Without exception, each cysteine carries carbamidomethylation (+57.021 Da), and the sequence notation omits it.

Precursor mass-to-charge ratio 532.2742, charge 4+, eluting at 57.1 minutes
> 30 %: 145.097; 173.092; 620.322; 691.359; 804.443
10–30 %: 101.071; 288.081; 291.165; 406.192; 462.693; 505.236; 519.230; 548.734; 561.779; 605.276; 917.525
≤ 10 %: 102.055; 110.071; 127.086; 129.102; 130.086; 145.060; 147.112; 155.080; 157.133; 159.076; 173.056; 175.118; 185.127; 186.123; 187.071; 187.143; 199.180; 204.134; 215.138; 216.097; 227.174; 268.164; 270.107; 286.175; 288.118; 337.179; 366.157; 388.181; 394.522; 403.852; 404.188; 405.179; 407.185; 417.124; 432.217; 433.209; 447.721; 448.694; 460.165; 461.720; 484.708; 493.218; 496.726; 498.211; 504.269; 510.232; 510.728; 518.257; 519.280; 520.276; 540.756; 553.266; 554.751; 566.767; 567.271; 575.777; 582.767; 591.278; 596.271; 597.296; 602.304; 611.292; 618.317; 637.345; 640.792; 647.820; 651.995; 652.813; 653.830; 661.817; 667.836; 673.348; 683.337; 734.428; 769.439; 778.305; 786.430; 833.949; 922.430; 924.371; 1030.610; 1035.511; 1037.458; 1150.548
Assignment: TADGDEGGKHQLIIATIDSGK
Reliability: high
Runners-up: none
Modified residues: none; Theoretical neutral mass: 2125.0651 Da; Mass error: +1.2 ppm; Bond coverage: 15 of 20; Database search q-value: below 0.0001; Protein's organism: Marchantia polymorpha; Measured neutral mass: 2125.068 Da
Peak labels: 145.097 (a2); 173.092 (b2); 691.359 (y7); 804.443 (y8); 620.322 (y6); 291.165 (y3); 406.192 (y4); 101.071 (immonium Q); 605.276 (b12 2+); 548.734 (b11 2+); 917.525 (y9); 288.081 (internal DGD); 129.102 (y1-H2O); 519.280 (y5); 204.134 (y2); 661.817 (b13 2+); 288.118 (b3); 173.056 (internal DG); 147.112 (y1); 786.430 (y8-H2O); 199.180 (internal LI-CO); 769.439 (y15 2+); 187.071 (internal AD); 187.143 (internal TI-CO); 673.348 (y7-H2O); 157.133 (internal IA-CO); 185.127 (internal IA); 651.995 (y19 3+); 460.165 (b5); 596.271 (b12-H2O 2+); 227.174 (internal LI); 155.080 (b2-H2O); 102.055 (immonium E); 159.076 (internal AD-CO); 270.107 (b3-H2O); 833.949 (y16 2+); 130.086 (y1-NH3); 186.123 (y2-H2O); 404.188 (b12 3+ 13C); 215.138 (internal TI); 652.813 (b13-H2O 2+); 403.852 (b12 3+); 1030.610 (y10); 286.175 (internal IAT); 110.071 (immonium H); 388.181 (y4-H2O); 366.157 (b11 3+); 145.060 (internal SG); 417.124 (internal DGDE); 268.164 (internal IAT-H2O); 337.179 (y7-H2O 2+); 484.708 (b10 2+)

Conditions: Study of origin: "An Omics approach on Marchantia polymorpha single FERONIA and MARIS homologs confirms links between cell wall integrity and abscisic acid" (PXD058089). The origin of the sample is Marchantia polymorpha. Conditions of this sample: run type: fraction series; material: thallus with rhizoids; pooled conditions: Tak-1, Tak-2, Mpfer-1, Mpmri-1; extract: strong cation exchange fractionation; fraction: SCX fraction 8. Digestion: trypsin. Fragment spectra were generated by HCD and measured on Q Exactive Plus.